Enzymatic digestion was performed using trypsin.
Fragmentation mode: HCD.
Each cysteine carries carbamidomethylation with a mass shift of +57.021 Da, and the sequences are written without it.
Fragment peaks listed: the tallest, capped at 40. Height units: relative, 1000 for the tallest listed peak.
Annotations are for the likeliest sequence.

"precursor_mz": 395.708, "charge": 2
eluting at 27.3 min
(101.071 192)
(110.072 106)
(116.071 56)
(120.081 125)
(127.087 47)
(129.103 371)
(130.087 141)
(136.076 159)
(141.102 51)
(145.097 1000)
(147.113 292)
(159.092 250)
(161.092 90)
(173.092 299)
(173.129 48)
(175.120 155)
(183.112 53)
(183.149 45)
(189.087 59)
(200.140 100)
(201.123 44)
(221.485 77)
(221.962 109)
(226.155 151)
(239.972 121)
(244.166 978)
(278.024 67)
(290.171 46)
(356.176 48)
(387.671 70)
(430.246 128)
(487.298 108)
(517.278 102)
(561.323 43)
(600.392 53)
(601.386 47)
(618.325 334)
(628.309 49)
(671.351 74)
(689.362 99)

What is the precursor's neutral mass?
789.401 Da, from (m/z − 1.00728) × 2.

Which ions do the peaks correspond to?
m/z 129.103: y1-H2O
m/z 130.087: y1-NH3
m/z 145.097: a2
m/z 147.113: y1
m/z 159.092: Imm-W
m/z 161.092: TS-CO internal
m/z 173.092: b2
m/z 189.087: TS internal
m/z 226.155: y2-H2O
m/z 244.166: y2
m/z 430.246: y3
m/z 517.278: y4
m/z 618.325: y5
m/z 671.351: y6-H2O
m/z 689.362: y6

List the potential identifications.
TATSWPK (confidence 0.99)

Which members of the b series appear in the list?
b2.

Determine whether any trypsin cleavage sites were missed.
No.

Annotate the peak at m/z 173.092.
Assignment for m/z 173.092: b2, i.e. the first 2 residues (TA), charge 1+.

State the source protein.
Lipase maturation factor 2 (LMF2, Q9BU23), residues 303 to 309.